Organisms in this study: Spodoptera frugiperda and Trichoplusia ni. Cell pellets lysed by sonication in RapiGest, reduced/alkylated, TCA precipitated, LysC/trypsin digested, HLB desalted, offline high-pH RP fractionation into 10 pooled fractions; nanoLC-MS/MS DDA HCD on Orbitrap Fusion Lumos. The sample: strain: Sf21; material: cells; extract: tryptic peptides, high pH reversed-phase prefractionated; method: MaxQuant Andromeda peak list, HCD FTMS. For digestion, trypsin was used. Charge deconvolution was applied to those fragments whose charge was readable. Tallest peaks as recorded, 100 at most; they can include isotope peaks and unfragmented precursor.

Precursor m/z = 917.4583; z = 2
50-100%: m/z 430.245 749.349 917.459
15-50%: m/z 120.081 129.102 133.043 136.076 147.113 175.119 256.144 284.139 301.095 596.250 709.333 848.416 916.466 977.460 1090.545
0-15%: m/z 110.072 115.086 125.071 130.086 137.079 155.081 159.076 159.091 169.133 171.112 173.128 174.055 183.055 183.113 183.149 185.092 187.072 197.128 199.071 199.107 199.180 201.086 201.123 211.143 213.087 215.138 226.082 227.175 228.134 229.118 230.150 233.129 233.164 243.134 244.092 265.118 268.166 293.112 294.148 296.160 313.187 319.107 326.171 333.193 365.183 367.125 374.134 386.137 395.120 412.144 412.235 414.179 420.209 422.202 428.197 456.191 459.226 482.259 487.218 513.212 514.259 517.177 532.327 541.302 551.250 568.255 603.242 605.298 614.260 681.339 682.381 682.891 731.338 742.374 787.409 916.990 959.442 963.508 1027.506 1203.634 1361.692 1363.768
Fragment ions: y1 +K 147.11; y4 +SGE 420.21; y5 +M 551.25; y7 +PT 749.35; y8 +V 848.42; y9 +E 977.46; y10 +I 1090.55; y11 +I 1203.63; y13 +GT 1361.69; b3 +QAL 313.19; y1-H2O 129.10; y1-NH3 130.09; y7-H2O 731.34; y9-H2O 959.44; b3-NH3 296.16; b4-NH3 456.19; b5-NH3 513.21; b6-NH3 614.26; precursor 2+ 917.46; int. C[+57.0215]GT-H2O 301.10; int. C[+57.0215]GT 319.11; int. EVP 326.17; int. PTMSGE 603.24; immonium C(cam) 133.04
Likeliest peptide: QALC[+57.0215]GTIIEVPTMSGEK
Est. probability: 99%
Chemical formula: C77H132N20O27S2
Matched intensity: 40%
Backbone bonds with an ion: 10 of 16
Observed mass: 1832.902 Da
Stretches of unproven order: Q1-L3, G5-T6, P11-T12, S14-E16